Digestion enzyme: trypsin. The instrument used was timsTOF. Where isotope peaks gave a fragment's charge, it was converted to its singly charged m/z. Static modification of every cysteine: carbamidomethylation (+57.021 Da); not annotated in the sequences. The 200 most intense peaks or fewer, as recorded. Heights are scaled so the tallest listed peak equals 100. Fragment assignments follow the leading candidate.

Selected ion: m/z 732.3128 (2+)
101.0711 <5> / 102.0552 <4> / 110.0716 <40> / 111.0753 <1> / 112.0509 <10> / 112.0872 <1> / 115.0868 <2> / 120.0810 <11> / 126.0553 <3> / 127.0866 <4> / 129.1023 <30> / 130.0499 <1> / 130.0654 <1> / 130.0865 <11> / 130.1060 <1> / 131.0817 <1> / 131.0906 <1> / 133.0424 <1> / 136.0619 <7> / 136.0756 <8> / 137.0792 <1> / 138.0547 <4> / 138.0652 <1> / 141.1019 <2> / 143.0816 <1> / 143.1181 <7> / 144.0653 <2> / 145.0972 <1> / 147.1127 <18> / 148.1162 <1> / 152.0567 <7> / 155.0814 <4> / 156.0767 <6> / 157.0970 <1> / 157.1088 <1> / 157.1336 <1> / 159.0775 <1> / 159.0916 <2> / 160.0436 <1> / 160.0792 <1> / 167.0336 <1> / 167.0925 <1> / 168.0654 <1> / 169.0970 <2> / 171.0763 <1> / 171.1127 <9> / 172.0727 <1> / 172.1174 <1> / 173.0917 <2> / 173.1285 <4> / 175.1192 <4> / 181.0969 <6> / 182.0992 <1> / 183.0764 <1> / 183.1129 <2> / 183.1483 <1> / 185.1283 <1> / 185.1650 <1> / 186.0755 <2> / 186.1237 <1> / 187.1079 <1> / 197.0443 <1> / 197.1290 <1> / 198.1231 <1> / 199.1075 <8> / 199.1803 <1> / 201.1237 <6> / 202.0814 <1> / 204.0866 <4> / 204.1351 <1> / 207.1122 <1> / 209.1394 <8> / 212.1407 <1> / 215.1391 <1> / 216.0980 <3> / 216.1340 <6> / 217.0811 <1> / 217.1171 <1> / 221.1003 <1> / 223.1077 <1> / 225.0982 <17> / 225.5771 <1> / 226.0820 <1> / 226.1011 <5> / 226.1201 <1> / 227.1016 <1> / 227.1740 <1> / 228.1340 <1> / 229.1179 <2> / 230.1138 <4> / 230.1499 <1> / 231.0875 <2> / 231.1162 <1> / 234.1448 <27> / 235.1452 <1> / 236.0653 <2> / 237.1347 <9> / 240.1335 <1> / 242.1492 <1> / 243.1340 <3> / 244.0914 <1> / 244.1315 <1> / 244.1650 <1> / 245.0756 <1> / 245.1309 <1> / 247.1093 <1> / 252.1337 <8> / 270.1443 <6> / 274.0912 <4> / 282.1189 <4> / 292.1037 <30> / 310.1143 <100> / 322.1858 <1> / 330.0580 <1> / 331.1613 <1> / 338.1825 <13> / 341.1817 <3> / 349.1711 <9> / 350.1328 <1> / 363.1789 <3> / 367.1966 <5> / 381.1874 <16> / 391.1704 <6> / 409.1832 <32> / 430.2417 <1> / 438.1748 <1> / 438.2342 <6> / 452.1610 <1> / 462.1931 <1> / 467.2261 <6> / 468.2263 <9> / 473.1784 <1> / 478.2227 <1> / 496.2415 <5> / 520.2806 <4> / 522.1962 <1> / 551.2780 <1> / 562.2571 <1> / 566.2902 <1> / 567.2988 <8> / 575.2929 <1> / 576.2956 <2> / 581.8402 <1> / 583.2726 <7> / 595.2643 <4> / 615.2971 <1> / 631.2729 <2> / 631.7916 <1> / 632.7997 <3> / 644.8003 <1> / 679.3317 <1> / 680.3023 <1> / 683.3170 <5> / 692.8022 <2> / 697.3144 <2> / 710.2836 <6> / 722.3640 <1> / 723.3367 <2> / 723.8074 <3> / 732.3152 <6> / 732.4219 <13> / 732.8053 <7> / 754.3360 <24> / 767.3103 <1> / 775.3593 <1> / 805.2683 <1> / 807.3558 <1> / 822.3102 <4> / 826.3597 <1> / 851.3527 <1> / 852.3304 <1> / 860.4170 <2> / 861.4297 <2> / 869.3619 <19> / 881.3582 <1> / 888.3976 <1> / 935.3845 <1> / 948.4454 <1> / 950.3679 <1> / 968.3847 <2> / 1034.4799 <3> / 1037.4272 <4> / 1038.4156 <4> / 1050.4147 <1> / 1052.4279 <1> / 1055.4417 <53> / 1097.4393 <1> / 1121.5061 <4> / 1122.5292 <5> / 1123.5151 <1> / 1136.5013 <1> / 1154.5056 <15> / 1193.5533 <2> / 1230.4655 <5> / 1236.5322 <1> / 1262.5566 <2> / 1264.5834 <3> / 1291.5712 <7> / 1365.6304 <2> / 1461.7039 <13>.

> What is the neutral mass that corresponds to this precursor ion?
Evaluating 2 × (m/z − 1.00728) gives 1462.611 Da.

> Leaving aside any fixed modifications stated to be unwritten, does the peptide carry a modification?
No, none.

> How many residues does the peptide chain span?
The peptide has 13 residues.

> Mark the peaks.
147.1127 y1, 234.1448 y2, 349.1711 y3, 496.2415 y4, 583.2726 y5, 697.3144 y6, 754.3360 y7, 869.3619 y8, 1055.4417 y9, 1154.5056 y10, 1291.5712 y11, 310.1143 b3, 409.1832 b4, 595.2643 b5, 710.2836 b6, 767.3103 b7, 881.3582 b8, 968.3847 b9, 129.1023 y1-H2O, 130.0865 y1-NH3, 216.1340 y2-H2O, 217.1171 y2-NH3, 331.1613 y3-H2O, 851.3527 y8-H2O, 852.3304 y8-NH3, 1037.4272 y9-H2O, 1038.4156 y9-NH3, 1136.5013 y10-H2O, 292.1037 b3-H2O, 391.1704 b4-H2O, 950.3679 b9-H2O, 1097.4393 b10-H2O, 282.1189 a3, 381.1874 a4, 732.3152 precursor++, 172.0727 int(GN), 202.0814 int(NS), 209.1394 int(HV-CO), 237.1347 int(HV), 350.1328 int(SFD), 473.1784 int(WDGN), 110.0716 immonium H, 120.0810 immonium F, 159.0916 immonium W, 111.0753 immonium H M+1, 131.0906 y1-NH3 M+1, 148.1162 y1 M+1

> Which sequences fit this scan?
GDHVWDGNSFDSK (confidence 99%)

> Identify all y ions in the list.
y1, y2, y3, y4, y5, y6, y7, y8, y9, y10 and y11.

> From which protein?
Peptidyl-glycine alpha-amidating monooxygenase (Pam, P97467), residues 534 to 546.

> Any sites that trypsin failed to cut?
None present.